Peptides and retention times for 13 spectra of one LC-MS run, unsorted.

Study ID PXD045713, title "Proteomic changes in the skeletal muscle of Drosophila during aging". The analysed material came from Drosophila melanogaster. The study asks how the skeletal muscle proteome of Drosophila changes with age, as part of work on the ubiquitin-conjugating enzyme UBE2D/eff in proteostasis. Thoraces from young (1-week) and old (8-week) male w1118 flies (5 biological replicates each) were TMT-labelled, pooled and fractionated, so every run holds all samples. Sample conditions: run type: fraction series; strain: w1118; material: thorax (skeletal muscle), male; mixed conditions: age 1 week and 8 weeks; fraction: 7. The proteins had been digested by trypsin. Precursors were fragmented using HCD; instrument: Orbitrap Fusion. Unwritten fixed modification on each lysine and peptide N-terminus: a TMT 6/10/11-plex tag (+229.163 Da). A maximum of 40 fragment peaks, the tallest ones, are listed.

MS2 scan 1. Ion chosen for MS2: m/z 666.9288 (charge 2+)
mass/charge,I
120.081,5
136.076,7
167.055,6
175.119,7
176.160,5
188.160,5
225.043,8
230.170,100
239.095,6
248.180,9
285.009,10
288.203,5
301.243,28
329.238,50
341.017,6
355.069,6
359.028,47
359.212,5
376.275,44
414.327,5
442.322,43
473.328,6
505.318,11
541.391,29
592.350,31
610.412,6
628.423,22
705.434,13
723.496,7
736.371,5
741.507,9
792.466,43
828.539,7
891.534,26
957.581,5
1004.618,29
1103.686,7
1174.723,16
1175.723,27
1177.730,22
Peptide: VLVSISEK, 99%
Labelled peaks:
| m/z | ion |
|---|---|
| 230.170 | tag ion |
| 301.243 | a1 |
| 329.238 | b1 |
| 376.275 | y1 |
| 414.327 | a2 |
| 442.322 | b2 |
| 505.318 | y2 |
| 541.391 | b3 |
| 592.350 | y3 |
| 610.412 | b4-H2O |
| 628.423 | b4 |
| 705.434 | y4 |
| 723.496 | b5-H2O |
| 741.507 | b5 |
| 792.466 | y5 |
| 828.539 | b6 |
| 891.534 | y6 |
| 957.581 | b7 |
| 1004.618 | y7 |
RT (min): 74.8

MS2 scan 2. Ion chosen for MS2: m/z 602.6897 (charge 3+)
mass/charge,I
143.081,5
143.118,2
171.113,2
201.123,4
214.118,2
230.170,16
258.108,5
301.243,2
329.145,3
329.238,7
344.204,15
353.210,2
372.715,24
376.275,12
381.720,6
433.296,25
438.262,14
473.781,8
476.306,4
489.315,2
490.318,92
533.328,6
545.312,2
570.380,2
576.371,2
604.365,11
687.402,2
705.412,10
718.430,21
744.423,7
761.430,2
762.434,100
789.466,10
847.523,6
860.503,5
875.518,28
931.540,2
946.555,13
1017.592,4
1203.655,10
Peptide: VFGATGLAAADIGGK, 99%
Labelled peaks:
| m/z | ion |
|---|---|
| 143.081 | internal AA |
| 143.118 | internal GL-CO |
| 171.113 | internal GL |
| 214.118 | internal AAA |
| 230.170 | tag ion |
| 258.108 | internal AAD |
| 301.243 | a1 |
| 329.145 | internal AAAD |
| 329.238 | b1 |
| 376.275 | y1 |
| 433.296 | y2 |
| 476.306 | b2 |
| 490.318 | y3 |
| 533.328 | b3 |
| 576.371 | a4 |
| 604.365 | b4 |
| 687.402 | b5-H2O |
| 705.412 | b5 |
| 718.430 | y5 |
| 744.423 | b6-H2O |
| 762.434 | b6 |
| 789.466 | y6 |
| 847.523 | a7 |
| 860.503 | y7 |
| 875.518 | b7 |
| 931.540 | y8 |
| 946.555 | b8 |
| 1017.592 | b9 |
| 1203.655 | b11 |
RT (min): 94.6

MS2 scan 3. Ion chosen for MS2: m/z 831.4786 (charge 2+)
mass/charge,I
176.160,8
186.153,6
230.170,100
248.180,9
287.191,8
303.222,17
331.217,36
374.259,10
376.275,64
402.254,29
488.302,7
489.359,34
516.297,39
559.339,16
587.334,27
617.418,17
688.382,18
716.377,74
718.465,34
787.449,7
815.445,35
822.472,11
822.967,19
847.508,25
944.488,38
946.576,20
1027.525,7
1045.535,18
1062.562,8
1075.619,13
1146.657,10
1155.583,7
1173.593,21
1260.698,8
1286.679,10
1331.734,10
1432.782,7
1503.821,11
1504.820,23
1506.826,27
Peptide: TANAEVETQLK, 99%
Labelled peaks:
| m/z | ion |
|---|---|
| 230.170 | tag ion |
| 303.222 | a1 |
| 331.217 | b1 |
| 374.259 | a2 |
| 376.275 | y1 |
| 402.254 | b2 |
| 488.302 | a3 |
| 489.359 | y2 |
| 516.297 | b3 |
| 559.339 | a4 |
| 587.334 | b4 |
| 617.418 | y3 |
| 688.382 | a5 |
| 716.377 | b5 |
| 718.465 | y4 |
| 787.449 | a6 |
| 815.445 | b6 |
| 822.472 | prec-H2O++ |
| 822.967 | prec-NH3++ |
| 847.508 | y5 |
| 944.488 | b7 |
| 946.576 | y6 |
| 1027.525 | b8-H2O |
| 1045.535 | b8 |
| 1075.619 | y7 |
| 1146.657 | y8 |
| 1155.583 | b9-H2O |
| 1173.593 | b9 |
| 1260.698 | y9 |
| 1286.679 | b10 |
| 1331.734 | y10 |
RT (min): 43.3

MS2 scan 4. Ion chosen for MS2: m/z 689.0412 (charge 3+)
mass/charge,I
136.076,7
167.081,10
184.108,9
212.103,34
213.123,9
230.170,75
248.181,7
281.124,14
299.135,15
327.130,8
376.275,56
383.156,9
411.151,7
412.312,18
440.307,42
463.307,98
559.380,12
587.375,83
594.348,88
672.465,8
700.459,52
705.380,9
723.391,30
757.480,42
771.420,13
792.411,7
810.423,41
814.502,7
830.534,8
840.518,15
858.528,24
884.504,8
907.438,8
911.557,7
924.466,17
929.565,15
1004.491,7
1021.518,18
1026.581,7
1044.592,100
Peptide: PIFLGTADPNSEMSK, 99%
Labelled peaks:
| m/z | ion |
|---|---|
| 184.108 | internal PN-CO |
| 212.103 | internal PN |
| 230.170 | tag ion |
| 281.124 | internal PNS-H2O |
| 299.135 | internal PNS |
| 327.130 | internal DPN |
| 376.275 | y1 |
| 412.312 | a2 |
| 440.307 | b2 |
| 463.307 | y2 |
| 559.380 | a3 |
| 587.375 | b3 |
| 594.348 | y3 |
| 672.465 | a4 |
| 700.459 | b4 |
| 705.380 | y4-H2O |
| 723.391 | y4 |
| 757.480 | b5 |
| 792.411 | y5-H2O |
| 810.423 | y5 |
| 830.534 | a6 |
| 840.518 | b6-H2O |
| 858.528 | b6 |
| 907.438 | y6-NH3 |
| 911.557 | b7-H2O |
| 924.466 | y6 |
| 929.565 | b7 |
| 1004.491 | y7-NH3 |
| 1021.518 | y7 |
| 1026.581 | b8-H2O |
| 1044.592 | b8 |
RT (min): 91.1

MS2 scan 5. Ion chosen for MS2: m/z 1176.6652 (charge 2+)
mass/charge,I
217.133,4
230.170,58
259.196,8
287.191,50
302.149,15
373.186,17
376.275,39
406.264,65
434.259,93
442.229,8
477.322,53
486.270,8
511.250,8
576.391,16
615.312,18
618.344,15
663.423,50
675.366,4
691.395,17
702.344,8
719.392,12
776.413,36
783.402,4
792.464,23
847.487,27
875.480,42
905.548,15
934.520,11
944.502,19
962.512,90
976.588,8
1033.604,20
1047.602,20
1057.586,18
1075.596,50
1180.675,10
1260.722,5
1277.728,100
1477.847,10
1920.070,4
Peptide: GFPSTGVSIPFGALESVTK, 99%
Labelled peaks:
| m/z | ion |
|---|---|
| 230.170 | tag ion |
| 259.196 | a1 |
| 287.191 | b1 |
| 302.149 | internal PFG |
| 373.186 | internal PFGA |
| 376.275 | y1 |
| 406.264 | a2 |
| 434.259 | b2 |
| 442.229 | internal PSTGV |
| 477.322 | y2 |
| 486.270 | internal PFGAL |
| 576.391 | y3 |
| 615.312 | internal PFGALE |
| 618.344 | b4 |
| 663.423 | y4 |
| 691.395 | a5 |
| 719.392 | b5 |
| 776.413 | b6 |
| 792.464 | y5 |
| 847.487 | a7 |
| 875.480 | b7 |
| 905.548 | y6 |
| 934.520 | a8 |
| 944.502 | b8-H2O |
| 962.512 | b8 |
| 976.588 | y7 |
| 1033.604 | y8 |
| 1047.602 | a9 |
| 1057.586 | b9-H2O |
| 1075.596 | b9 |
| 1180.675 | y9 |
| 1277.728 | y10 |
| 1477.847 | y12 |
RT (min): 133.4

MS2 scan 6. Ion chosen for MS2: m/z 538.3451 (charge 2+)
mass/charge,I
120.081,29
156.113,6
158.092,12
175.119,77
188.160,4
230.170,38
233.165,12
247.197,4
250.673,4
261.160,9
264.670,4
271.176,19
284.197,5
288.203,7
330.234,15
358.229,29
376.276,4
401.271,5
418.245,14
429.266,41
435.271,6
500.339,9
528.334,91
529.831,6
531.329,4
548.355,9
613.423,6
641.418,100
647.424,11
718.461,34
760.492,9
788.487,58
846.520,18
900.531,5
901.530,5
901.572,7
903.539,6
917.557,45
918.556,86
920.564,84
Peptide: QAVIFLR, 99%
Labelled peaks:
| m/z | ion |
|---|---|
| 120.081 | imm. F |
| 158.092 | y1-NH3 |
| 175.119 | y1 |
| 230.170 | tag ion |
| 233.165 | internal IF-CO |
| 261.160 | internal IF |
| 271.176 | y2-NH3 |
| 284.197 | internal AVI |
| 288.203 | y2 |
| 330.234 | a1 |
| 358.229 | b1 |
| 401.271 | a2 |
| 418.245 | y3-NH3 |
| 429.266 | b2 |
| 435.271 | y3 |
| 500.339 | a3 |
| 528.334 | b3 |
| 529.831 | prec-NH3++ |
| 531.329 | y4-NH3 |
| 548.355 | y4 |
| 613.423 | a4 |
| 641.418 | b4 |
| 647.424 | y5 |
| 718.461 | y6 |
| 760.492 | a5 |
| 788.487 | b5 |
| 901.572 | b6 |
RT (min): 69.9

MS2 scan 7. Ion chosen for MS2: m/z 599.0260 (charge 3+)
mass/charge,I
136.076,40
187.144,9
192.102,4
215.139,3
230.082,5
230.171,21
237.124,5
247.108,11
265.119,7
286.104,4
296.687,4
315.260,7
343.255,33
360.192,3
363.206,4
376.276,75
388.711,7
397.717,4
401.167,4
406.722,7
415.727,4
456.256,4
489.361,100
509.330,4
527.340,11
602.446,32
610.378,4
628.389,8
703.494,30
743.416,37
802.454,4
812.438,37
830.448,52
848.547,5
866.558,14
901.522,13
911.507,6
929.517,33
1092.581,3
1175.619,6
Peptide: LPSTDSVYTLLK, 99%
Labelled peaks:
| m/z | ion |
|---|---|
| 136.076 | imm. Y |
| 187.144 | internal TL-CO |
| 215.139 | internal TL |
| 230.171 | tag ion |
| 237.124 | internal YT-CO |
| 247.108 | internal YT-H2O |
| 265.119 | internal YT |
| 315.260 | a1 |
| 343.255 | b1 |
| 376.276 | y1 |
| 401.167 | internal PSTD |
| 489.361 | y2 |
| 509.330 | b3-H2O |
| 527.340 | b3 |
| 602.446 | y3 |
| 610.378 | b4-H2O |
| 628.389 | b4 |
| 703.494 | y4 |
| 743.416 | b5 |
| 802.454 | a6 |
| 812.438 | b6-H2O |
| 830.448 | b6 |
| 848.547 | y5-H2O |
| 866.558 | y5 |
| 901.522 | a7 |
| 911.507 | b7-H2O |
| 929.517 | b7 |
| 1092.581 | b8 |
| 1175.619 | b9-H2O |
RT (min): 110.8

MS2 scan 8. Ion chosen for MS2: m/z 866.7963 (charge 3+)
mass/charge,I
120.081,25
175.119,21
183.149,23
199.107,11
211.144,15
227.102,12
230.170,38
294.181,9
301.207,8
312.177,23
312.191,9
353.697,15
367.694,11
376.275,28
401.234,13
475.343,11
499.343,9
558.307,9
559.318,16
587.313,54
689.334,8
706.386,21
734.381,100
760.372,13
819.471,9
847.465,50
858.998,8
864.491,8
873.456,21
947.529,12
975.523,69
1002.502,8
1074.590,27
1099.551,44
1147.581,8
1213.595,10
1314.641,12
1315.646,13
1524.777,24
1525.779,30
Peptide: GNWFIQVPITNPELATFEHR, 99%
Labelled peaks:
| m/z | ion |
|---|---|
| 120.081 | imm. F |
| 175.119 | y1 |
| 183.149 | internal PI-CO |
| 199.107 | internal PE-CO |
| 211.144 | internal PI |
| 227.102 | internal PE |
| 230.170 | tag ion |
| 294.181 | internal PIT-H2O |
| 312.177 | y2 |
| 312.191 | internal PIT |
| 401.234 | b2 |
| 559.318 | a3 |
| 587.313 | b3 |
| 689.334 | y5 |
| 706.386 | a4 |
| 734.381 | b4 |
| 760.372 | y6 |
| 819.471 | a5 |
| 847.465 | b5 |
| 873.456 | y7 |
| 947.529 | a6 |
| 975.523 | b6 |
| 1002.502 | y8 |
| 1074.590 | b7 |
| 1099.551 | y9 |
| 1147.581 | y19-H2O++ |
| 1213.595 | y10 |
| 1314.641 | y11 |
| 1315.646 | y11 isotope |
| 1524.777 | y13 |
| 1525.779 | y13 isotope |
RT (min): 125.6

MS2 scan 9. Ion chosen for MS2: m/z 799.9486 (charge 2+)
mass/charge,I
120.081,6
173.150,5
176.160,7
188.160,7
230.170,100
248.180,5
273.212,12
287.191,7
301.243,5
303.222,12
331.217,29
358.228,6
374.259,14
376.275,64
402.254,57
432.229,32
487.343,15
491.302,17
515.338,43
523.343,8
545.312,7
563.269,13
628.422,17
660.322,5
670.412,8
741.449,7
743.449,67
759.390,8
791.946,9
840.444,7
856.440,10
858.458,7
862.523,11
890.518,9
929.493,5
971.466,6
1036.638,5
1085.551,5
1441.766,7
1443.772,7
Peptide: SDMPVVAFFK, 90%
Labelled peaks:
| m/z | ion |
|---|---|
| 120.081 | imm. F |
| 230.170 | tag ion |
| 376.275 | y1 |
| 432.229 | b2 |
| 523.343 | y2 |
| 563.269 | b3 |
| 660.322 | b4 |
| 670.412 | y3 |
| 741.449 | y4 |
| 759.390 | b5 |
| 840.444 | b6-H2O |
| 858.458 | b6 |
| 929.493 | b7 |
| 1036.638 | y7 |
RT (min): 118.4

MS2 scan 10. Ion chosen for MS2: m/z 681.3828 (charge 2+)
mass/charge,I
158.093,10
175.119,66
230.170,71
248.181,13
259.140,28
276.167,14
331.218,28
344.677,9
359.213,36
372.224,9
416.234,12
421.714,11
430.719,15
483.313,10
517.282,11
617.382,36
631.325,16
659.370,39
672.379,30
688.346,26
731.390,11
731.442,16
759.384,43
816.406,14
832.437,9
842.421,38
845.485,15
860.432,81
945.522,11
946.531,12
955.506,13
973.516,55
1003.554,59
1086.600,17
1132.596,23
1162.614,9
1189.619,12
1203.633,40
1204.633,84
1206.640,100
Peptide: EGTNGATLITR, 99%
Labelled peaks:
| m/z | ion |
|---|---|
| 158.093 | y1-NH3 |
| 175.119 | y1 |
| 230.170 | tag ion |
| 259.140 | y2-NH3 |
| 276.167 | y2 |
| 331.218 | a1 |
| 359.213 | b1 |
| 372.224 | y3-NH3 |
| 416.234 | b2 |
| 517.282 | b3 |
| 631.325 | b4 |
| 672.379 | prec-H2O++ |
| 688.346 | b5 |
| 731.390 | a6 |
| 731.442 | y7 |
| 759.384 | b6 |
| 832.437 | a7 |
| 842.421 | b7-H2O |
| 845.485 | y8 |
| 860.432 | b7 |
| 945.522 | a8 |
| 946.531 | y9 |
| 955.506 | b8-H2O |
| 973.516 | b8 |
| 1003.554 | y10 |
| 1086.600 | b9 |
RT (min): 36.5

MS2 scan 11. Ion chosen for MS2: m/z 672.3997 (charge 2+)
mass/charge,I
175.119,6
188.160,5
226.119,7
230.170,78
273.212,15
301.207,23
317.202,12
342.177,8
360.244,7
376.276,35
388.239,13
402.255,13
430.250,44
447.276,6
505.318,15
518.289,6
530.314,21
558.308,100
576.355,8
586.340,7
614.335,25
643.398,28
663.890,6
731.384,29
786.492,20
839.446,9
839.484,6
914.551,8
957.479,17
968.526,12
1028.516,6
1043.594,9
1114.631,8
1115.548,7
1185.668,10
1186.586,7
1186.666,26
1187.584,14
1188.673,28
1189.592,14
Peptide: AEQLPAEK, 98%
Labelled peaks:
| m/z | ion |
|---|---|
| 230.170 | tag ion |
| 273.212 | a1 |
| 301.207 | b1 |
| 376.276 | y1 |
| 402.255 | a2 |
| 430.250 | b2 |
| 505.318 | y2 |
| 530.314 | a3 |
| 558.308 | b3 |
| 576.355 | y3 |
| 663.890 | prec-NH3++ |
| 786.492 | y5 |
| 839.484 | b6 |
| 914.551 | y6 |
| 968.526 | b7 |
| 1043.594 | y7 |
RT (min): 37.5

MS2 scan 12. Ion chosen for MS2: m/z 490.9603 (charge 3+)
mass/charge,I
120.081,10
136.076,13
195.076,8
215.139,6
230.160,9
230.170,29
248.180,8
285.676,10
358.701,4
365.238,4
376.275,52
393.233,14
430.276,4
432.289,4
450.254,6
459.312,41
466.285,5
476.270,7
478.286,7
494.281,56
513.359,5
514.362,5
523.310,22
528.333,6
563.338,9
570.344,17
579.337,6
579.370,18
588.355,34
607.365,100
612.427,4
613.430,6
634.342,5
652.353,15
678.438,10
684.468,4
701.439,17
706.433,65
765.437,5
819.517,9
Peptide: YTLVLEM(+15.99)K, 99%
Labelled peaks:
| m/z | ion |
|---|---|
| 136.076 | imm. Y |
| 215.139 | internal TL |
| 230.170 | tag ion |
| 365.238 | a1 |
| 376.275 | y1 |
| 393.233 | b1 |
| 459.312 | y2-CH4SO |
| 466.285 | a2 |
| 476.270 | b2-H2O |
| 494.281 | b2 |
| 523.310 | y2 |
| 579.370 | a3 |
| 588.355 | y3-CH4SO |
| 607.365 | b3 |
| 634.342 | y3-H2O |
| 652.353 | y3 |
| 678.438 | a4 |
| 701.439 | y4-CH4SO |
| 706.433 | b4 |
| 765.437 | y4 |
| 819.517 | b5 |
RT (min): 77.7

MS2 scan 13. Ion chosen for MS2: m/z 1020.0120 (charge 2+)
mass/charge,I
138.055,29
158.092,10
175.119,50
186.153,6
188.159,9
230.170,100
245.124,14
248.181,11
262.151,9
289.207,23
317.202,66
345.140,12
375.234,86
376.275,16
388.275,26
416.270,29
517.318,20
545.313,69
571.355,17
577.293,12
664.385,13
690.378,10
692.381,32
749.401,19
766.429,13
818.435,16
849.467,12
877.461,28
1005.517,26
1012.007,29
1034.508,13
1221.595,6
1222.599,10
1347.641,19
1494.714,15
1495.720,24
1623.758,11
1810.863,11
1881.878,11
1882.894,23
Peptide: SVEFGQQSEQISDISR, 99%
Labelled peaks:
| m/z | ion |
|---|---|
| 158.092 | y1-NH3 |
| 175.119 | y1 |
| 230.170 | tag ion |
| 245.124 | y2-NH3 |
| 262.151 | y2 |
| 289.207 | a1 |
| 317.202 | b1 |
| 345.140 | internal QSE |
| 375.234 | y3 |
| 388.275 | a2 |
| 416.270 | b2 |
| 517.318 | a3 |
| 545.313 | b3 |
| 577.293 | y5 |
| 664.385 | a4 |
| 690.378 | y6 |
| 692.381 | b4 |
| 749.401 | b5 |
| 818.435 | y7 |
| 849.467 | a6 |
| 877.461 | b6 |
| 1005.517 | b7 |
| 1034.508 | y9 |
| 1221.595 | b9 |
| 1347.641 | y12 |
| 1494.714 | y13 |
| 1495.720 | y13 isotope |
| 1623.758 | y14 |
RT (min): 55.7